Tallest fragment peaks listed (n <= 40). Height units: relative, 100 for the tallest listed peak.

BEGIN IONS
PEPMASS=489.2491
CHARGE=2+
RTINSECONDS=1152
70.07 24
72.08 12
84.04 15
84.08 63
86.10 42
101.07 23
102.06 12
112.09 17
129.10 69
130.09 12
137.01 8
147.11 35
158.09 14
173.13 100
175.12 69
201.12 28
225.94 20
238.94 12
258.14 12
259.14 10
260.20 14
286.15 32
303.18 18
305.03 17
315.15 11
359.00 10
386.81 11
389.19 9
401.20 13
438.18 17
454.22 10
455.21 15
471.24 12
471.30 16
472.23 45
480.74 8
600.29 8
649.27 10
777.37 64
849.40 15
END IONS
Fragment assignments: 147.11 = y1; 777.37 = y6; 389.19 = y6^2; 201.12 = b2; 129.10 = y1-H2O; 130.09 = y1-NH3; 173.13 = a2; 480.74 = precursor-NH3^2; 72.08 = immonium V; 84.04 = immonium E-H2O; 84.08 = immonium K-NH3; 102.06 = immonium E; 112.09 = immonium R-NH3
Top hit: TVSEEERK
ID confidence: 0.90
Modifications: none
Calculated monoisotopic mass: 976.4825 Da
Share of listed intensity explained: 47%
Bonds covered: 2 of 7
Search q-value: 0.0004
Precursor neutral mass: 976.484 Da
Residues whose order the peaks leave open: T1-V2, S3-R7

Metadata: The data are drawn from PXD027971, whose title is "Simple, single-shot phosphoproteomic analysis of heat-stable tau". Species listed for the study: Macaca mulatta and Rattus norvegicus. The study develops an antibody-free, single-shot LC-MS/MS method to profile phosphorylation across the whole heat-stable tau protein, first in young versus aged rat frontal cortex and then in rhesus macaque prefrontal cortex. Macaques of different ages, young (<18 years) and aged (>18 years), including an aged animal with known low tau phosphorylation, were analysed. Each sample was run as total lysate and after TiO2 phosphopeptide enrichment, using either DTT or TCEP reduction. Sample details: material: dorsolateral prefrontal cortex; time: 19.5 years of age; age group: aged, low tau phosphorylation; extract: heat-stable fraction, total lysate (unenriched). The protease here was trypsin. Instrument for these spectra: Q Exactive.